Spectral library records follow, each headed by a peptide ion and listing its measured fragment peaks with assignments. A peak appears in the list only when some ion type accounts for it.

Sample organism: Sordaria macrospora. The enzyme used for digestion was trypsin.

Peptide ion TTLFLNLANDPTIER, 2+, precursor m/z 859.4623
175.120 8 y1
185.092 14 b2-H2O
187.143 4 int(TL-CO)
197.128 2 int(TL-H2O)
200.139 2 int(LN-CO)
203.103 7 b2
215.139 6 int(TL)
228.133 5 int(LN)
233.165 8 int(LF-CO)
243.134 4 int(IE)
261.159 10 int(LF)
298.175 39 b3-H2O
304.161 6 y2
314.135 4 int(DPT)
316.187 14 b3
362.205 4 int(TLF)
374.244 3 int(LFL)
375.202 6 int(FLN)
417.245 3 y3
435.259 7 a4
445.244 6 b4-H2O
463.254 7 b4
558.323 3 b5-H2O
597.332 3 y5-H2O
598.313 4 y5-NH3
615.345 100 y5
672.373 2 b6-H2O
673.361 7 b6-NH3
730.371 10 y6
803.469 3 b7
827.383 2 y7-NH3
844.415 26 y7
915.452 66 y8
1028.537 34 y9
1124.564 2 y10-H2O
1125.557 10 y10-NH3
1142.578 63 y10
1255.661 39 y11
1402.729 17 y12
1515.803 3 y13
Confidence: 99%

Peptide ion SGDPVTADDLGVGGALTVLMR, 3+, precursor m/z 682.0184
145.061 4 b2
157.097 2 int(GV)
169.134 7 int(PV-CO)
175.119 8 y1
186.087 3 int(GGA)
197.128 6 int(PV)
201.123 3 int(VT)
214.119 1 int(GVG)
215.139 2 int(LT)
260.088 7 b3
280.165 3 int(PVT-H2O)
289.131 1 y2-NH3
298.177 5 int(PVT)
302.097 1 int(ADD)
306.159 7 y2
357.139 4 b4
369.214 1 int(PVTA)
401.164 1 int(DDLG)
402.218 1 y3-NH3
403.145 2 int(TADD)
419.243 14 y3
450.260 1 y9-H2O++
456.207 12 b5
484.240 4 int(PVTAD)
518.312 20 y4
539.240 1 b6-H2O
557.257 7 b6
599.265 6 int(PVTADD)
610.282 1 b7-H2O
619.359 57 y5
628.291 6 b7
714.430 1 y6-H2O
732.442 34 y6
743.315 2 b8
785.917 2 y16-H2O++
803.480 10 y7
840.325 1 b9-H2O
858.343 9 b9
860.502 32 y8
899.521 5 y9-H2O
917.524 100 y9
953.420 2 b10-H2O
971.423 3 b10
1010.439 11 b11-H2O
1016.586 7 y10
1028.447 27 b11
1073.612 19 y11
1109.513 1 b12-H2O
1127.517 4 b12
1241.556 4 b14
1294.590 2 b15-H2O
1312.607 5 b15
Confidence: 99%

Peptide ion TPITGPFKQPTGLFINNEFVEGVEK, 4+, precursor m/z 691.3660
201.123 7 int(VE-CO)
211.144 2 int(PI)
219.149 6 int(FV-CO)
228.133 2 int(IN)
229.094 4 int(NN)
229.118 8 int(VE)
247.143 3 int(FV)
258.145 17 y2-H2O
276.155 11 y2
286.140 8 int(VEG)
294.182 5 b3-H2O
312.193 15 b3
318.181 3 int(GLF)
358.136 3 int(NNE)
369.215 8 int(PITG)
395.229 4 b4-H2O
413.238 11 b4
432.246 31 y4
452.250 4 b5-H2O
470.263 3 b5
488.283 3 int(LFIN)
516.281 4 int(PTGLF)
543.277 12 y5-H2O
561.287 49 y5
660.357 72 y6
714.391 3 b7
734.903 8 b14-NH3++
807.426 100 y7
842.476 3 b8
918.450 3 y8-H2O
936.465 14 y8
952.534 5 b9-H2O
953.496 3 b9-NH3
970.522 5 b9
1050.514 8 y9
1147.530 4 y10-NH3
1310.744 6 a13
1338.730 31 b13
1485.797 35 b14
Confidence: 99%

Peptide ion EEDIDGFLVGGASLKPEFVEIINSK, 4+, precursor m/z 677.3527
186.086 1 int(GGA)
201.124 4 int(SL)
205.096 1 int(GF)
214.118 1 int(VGG)
216.097 2 int(GAS)
227.103 4 int(PE)
228.135 1 int(IN)
229.119 3 int(DI)
234.145 8 y2
241.082 6 b2-H2O
242.186 6 int(LK)
243.135 2 int(EI)
259.092 2 b2
273.118 5 int(GGAS)
286.140 1 int(IDG)
318.181 2 int(GFL)
320.124 12 int(DGF)
330.179 1 y3-H2O
331.160 6 y3-NH3
348.187 19 y3
356.108 6 b3-H2O
374.118 5 b3
374.171 5 int(PEF)
376.186 1 int(EFV)
433.205 7 int(IDGF)
444.245 2 y4-NH3
461.270 17 y4
469.191 7 b4-H2O
487.206 1 b4
574.355 14 y5
584.216 8 b5-H2O
602.279 5 int(PEFVE)
641.241 8 b6-H2O
652.365 2 y11++
659.254 5 b6
703.395 19 y6
715.363 11 int(PEFVEI)
778.326 2 a7
788.303 11 b7-H2O
802.454 3 y7
806.320 40 b7
835.957 2 y16-H2O++
836.455 3 y16-NH3++
901.383 5 b8-H2O
919.404 22 b8
1157.610 5 y10-H2O
1175.633 100 y10
1215.655 2 y23-H2O++
1303.715 7 y11
1631.885 11 y15
1688.920 71 y16
1787.970 19 y17
Confidence: 99%